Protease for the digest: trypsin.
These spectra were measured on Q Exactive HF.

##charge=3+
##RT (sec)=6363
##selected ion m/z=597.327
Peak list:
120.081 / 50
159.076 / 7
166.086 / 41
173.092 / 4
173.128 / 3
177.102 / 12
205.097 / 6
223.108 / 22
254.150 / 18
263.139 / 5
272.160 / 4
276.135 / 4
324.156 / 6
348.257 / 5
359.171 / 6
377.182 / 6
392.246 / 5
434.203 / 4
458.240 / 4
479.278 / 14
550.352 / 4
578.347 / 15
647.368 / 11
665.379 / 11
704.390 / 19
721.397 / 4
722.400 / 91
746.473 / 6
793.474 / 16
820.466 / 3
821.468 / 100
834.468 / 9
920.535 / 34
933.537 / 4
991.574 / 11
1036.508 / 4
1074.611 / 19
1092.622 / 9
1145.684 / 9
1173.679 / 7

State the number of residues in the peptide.
16 residues in total.

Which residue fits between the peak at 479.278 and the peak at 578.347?
Measured gap 99.069 versus residue mass 99.068: a match to valine (V).

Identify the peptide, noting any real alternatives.
(+304.21)-SSVSGVVATVFGATGF
Probability correct: 99%

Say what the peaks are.
y1+ at 166.086, y2+ at 223.108, y3+ at 324.156, b1+ at 392.246, b2+ at 479.278, b3+ at 578.347, b4+ at 665.379, b5+ at 722.400, b6+ at 821.468, b7+ at 920.535, b8+ at 991.574, b9+ at 1092.622, y2-H2O+ at 205.097, y4-H2O+ at 377.182, y5-H2O+ at 434.203, b4-H2O+ at 647.368, b5-H2O+ at 704.390, b9-H2O+ at 1074.611, b10-H2O+ at 1173.679, a3+ at 550.352, a6+ at 793.474, int. TG at 159.076, int. AT at 173.092, int. VAT-H2O at 254.150, int. VAT at 272.160, int. FGA at 276.135, Imm-F at 120.081

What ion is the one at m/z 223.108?
Assignment for m/z 223.108: y2+, i.e. the last 2 residues (GF), charge 1+.

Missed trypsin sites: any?
Zero.

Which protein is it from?
NADH dehydrogenase [ubiquinone] 1 alpha subcomplex subunit 9, mitochondrial (Ndufa9, Q5BK63), residues 49 to 64.

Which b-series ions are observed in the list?
b1, b2, b3, b4, b5, b6, b7, b8 and b9.